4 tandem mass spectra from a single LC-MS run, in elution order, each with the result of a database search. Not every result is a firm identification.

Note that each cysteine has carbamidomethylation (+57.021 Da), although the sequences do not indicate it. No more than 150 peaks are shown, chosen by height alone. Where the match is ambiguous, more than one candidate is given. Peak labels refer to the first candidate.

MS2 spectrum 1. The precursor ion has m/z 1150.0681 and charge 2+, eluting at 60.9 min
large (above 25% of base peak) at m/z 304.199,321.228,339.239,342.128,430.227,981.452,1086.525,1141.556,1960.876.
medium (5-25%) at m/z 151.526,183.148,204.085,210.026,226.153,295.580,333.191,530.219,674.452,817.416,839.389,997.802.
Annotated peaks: 333.191 -> y2 +WK, 839.389 -> y6, 1960.876 -> y16, 226.153 -> b2 +KP, 339.239 -> b3 +L, 1086.525 -> y8-H2O, 321.228 -> b3-H2O, 1141.556 -> parent-NH3 2+, 342.128 -> int. PED
Rank 1: KPLPEDSEAEVHKEFETWK
ID confidence: 60%

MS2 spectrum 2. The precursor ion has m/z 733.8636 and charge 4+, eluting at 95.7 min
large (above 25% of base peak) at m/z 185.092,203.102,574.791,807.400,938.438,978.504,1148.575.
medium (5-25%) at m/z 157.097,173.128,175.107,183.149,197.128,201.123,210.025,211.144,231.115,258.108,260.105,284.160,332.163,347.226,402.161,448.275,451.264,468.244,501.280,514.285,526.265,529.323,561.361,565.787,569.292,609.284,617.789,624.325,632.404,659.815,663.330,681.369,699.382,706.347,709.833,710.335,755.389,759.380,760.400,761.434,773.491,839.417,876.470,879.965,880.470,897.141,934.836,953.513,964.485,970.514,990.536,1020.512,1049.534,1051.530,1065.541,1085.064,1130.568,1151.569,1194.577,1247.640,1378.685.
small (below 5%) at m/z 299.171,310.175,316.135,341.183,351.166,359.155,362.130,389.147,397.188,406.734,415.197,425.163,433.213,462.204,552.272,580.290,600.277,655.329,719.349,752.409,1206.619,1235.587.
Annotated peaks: 310.175 -> y2 +YK, 468.244 -> y4 +GT, 569.292 -> y5 +T, 706.347 -> y6 +H, 807.400 -> y7 +T, 938.438 -> y8 +M, 1051.530 -> y9 +L, 526.265 -> y9 2+, 1148.575 -> y10 +P, 574.791 -> y10 2+, 1247.640 -> y11 +V, 624.325 -> y11 2+, 1378.685 -> y12 +M, 203.102 -> b2 +TT, 462.204 -> b4 +MQ, 1130.568 -> y10-H2O, 565.787 -> y10-H2O 2+, 185.092 -> b2-H2O, 316.135 -> b3-H2O, 617.789 -> b11-H2O 2+, 175.107 -> a2, 173.128 -> int. TV-CO, 183.149 -> int. PL-CO, 197.128 -> int. VP, 201.123 -> int. TV, 211.144 -> int. PL, 231.115 -> int. VM, 258.108 -> int. QE, 260.105 -> int. MQ, 332.163 -> int. TVM, 389.147 -> int. MQE, 433.213 -> int. TTVM, 580.290 -> int. PLMTH
Rank 1: TTMQEFKVDATTTVMVPLMTHTGTYK via the M+1 peak
ID confidence: 90%
Mods: none
Chemical formula: C128H207N31O41S3

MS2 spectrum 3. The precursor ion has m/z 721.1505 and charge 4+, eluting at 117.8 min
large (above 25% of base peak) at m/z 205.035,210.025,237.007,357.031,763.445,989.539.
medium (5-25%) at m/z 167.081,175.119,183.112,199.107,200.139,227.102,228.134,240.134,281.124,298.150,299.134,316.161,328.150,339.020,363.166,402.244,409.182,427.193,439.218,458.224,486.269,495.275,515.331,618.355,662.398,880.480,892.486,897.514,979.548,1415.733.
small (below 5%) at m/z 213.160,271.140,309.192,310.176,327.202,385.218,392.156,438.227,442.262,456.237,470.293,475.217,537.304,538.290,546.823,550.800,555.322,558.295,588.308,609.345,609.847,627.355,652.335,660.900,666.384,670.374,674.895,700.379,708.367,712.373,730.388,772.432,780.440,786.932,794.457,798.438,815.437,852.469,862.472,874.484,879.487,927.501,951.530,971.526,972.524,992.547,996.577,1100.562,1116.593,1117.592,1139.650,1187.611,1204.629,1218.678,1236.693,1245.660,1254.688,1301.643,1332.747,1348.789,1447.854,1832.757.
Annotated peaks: 175.119 -> y1 +R, 402.244 -> y3 +NI, 515.331 -> y4 +I, 662.398 -> y5 +F, 763.445 -> y6 +T, 892.486 -> y7 +E, 989.539 -> y8 +P, 495.275 -> y8 2+, 1117.592 -> y9 +Q, 1204.629 -> y10 +S, 1415.733 -> y12 +PN, 708.367 -> y12 2+, 992.547 -> y18 2+, 228.134 -> b2 +QV, 327.202 -> b3 +V, 555.322 -> b5 +EV, 798.438 -> b7 +DK, 897.514 -> b8 +V, 996.577 -> b9 +V, 627.355 -> b12 2+ +LGS, 385.218 -> y3-NH3, 874.484 -> y7-H2O, 971.526 -> y8-H2O, 972.524 -> y8-NH3, 486.269 -> y8-H2O 2+, 1100.562 -> y9-NH3, 1187.611 -> y10-NH3, 1301.643 -> y11-NH3, 309.192 -> b3-H2O, 310.176 -> b3-NH3, 438.227 -> b4-H2O, 439.218 -> b4-NH3, 537.304 -> b5-H2O, 538.290 -> b5-NH3, 652.335 -> b6-H2O, 879.487 -> b8-H2O, 880.480 -> b8-NH3, 979.548 -> b9-NH3, 546.823 -> b10-NH3 2+, 1236.693 -> b12-NH3, 618.355 -> b12-H2O 2+, 1348.789 -> b13-H2O, 674.895 -> b13-H2O 2+, 1447.854 -> b14-H2O, 200.139 -> a2, 199.107 -> int. PE-CO, 213.160 -> int. VL, 227.102 -> int. PE, 281.124 -> int. PNS-H2O, 299.134 -> int. PNS, 328.150 -> int. PET, 427.193 -> int. PNSQ, 442.262 -> int. VDKV, 475.217 -> int. PETF
Rank 1: QVVEVDKVVLGSLVPNSQPETFINIR via the M+1 peak
ID confidence: 99%
Mods: none
Chemical formula: C129H214N34O40

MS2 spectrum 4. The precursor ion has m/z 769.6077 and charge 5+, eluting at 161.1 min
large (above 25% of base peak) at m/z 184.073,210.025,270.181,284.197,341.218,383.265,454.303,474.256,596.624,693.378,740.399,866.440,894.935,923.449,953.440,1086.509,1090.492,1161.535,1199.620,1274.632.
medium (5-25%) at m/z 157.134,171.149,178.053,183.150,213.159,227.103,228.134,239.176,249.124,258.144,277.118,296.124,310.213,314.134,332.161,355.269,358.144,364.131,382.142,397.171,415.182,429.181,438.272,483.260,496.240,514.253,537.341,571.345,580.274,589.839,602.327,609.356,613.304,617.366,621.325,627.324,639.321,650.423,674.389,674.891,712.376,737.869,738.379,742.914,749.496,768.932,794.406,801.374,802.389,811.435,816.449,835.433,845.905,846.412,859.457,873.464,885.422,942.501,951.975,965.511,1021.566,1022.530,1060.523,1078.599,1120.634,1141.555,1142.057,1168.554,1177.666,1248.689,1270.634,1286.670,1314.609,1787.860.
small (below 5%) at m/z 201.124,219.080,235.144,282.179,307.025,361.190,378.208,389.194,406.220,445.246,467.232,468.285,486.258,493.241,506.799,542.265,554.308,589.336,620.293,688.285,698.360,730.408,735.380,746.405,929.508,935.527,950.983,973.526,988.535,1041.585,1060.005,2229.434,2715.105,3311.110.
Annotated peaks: 474.256 -> y4, 621.325 -> y5 +F, 953.440 -> y8 +SMN, 1090.492 -> y9 +H, 1161.535 -> y10 +A, 1274.632 -> y11 +I, 737.869 -> y13 2+ +TV, 802.389 -> y14 2+ +E, 845.905 -> y15 2+ +S, 1787.860 -> y16 +P, 596.624 -> y16 3+, 950.983 -> y17 2+ +L, 1060.005 -> y19 2+ +SM, 1141.555 -> y20 2+ +Y, 284.197 -> b3 +LAV, 383.265 -> b4 +V, 609.356 -> b6 +PE, 740.399 -> b7 +M, 811.435 -> b8 +A, 1021.566 -> b10 +PL, 1120.634 -> b11 +V, 1248.689 -> b12 +Q, 258.144 -> y2-H2O, 885.422 -> y16-H2O 2+, 157.134 -> a2, 355.269 -> a4, 270.181 -> int. AVV, 282.179 -> int. APL, 296.124 -> int. PSE-H2O, 310.213 -> int. PLV, 314.134 -> int. PSE, 332.161 -> int. SML, 341.218 -> int. LVQ, 358.144 -> int. PEM, 364.131 -> int. YSM-H2O, 382.142 -> int. YSM, 415.182 -> int. PSET, 429.181 -> int. PEMA, 438.272 -> int. PLVQ, 514.253 -> int. PSETV, 537.341 -> int. PLVQV, 650.423 -> int. PLVQVL, 846.412 -> y15 2+ isotope, 1142.057 -> y20 2+ isotope
Rank 1: LAVVPEMAPLVQVLVYSMLPSETVIAHSMNFPTEK via the M+3 peak
ID confidence: 98%
Mods: none
Chemical formula: C175H282N40O50S3

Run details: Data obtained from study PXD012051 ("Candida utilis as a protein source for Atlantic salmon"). The sample analysed here came from Salmo salar. Proteolysis: trypsin. Note that the instrument was Q Exactive.